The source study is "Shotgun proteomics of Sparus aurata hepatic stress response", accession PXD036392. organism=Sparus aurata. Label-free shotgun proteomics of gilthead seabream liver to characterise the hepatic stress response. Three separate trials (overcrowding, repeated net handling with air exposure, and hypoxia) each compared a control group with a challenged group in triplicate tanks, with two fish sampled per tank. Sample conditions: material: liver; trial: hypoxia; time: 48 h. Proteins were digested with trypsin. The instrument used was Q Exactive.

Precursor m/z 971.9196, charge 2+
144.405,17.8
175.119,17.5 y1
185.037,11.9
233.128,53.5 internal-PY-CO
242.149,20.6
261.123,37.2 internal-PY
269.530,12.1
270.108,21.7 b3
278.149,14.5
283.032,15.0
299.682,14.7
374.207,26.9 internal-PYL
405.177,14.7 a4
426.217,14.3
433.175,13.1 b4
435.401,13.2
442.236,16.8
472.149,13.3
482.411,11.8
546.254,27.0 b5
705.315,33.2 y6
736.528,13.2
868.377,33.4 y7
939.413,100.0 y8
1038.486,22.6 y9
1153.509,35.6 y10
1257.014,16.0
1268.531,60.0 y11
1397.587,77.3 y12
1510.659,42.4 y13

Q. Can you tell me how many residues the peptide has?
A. Peptide length = 17 residues.

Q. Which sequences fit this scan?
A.
1. GDPYLEDDVAYNSEAER (confidence 99%)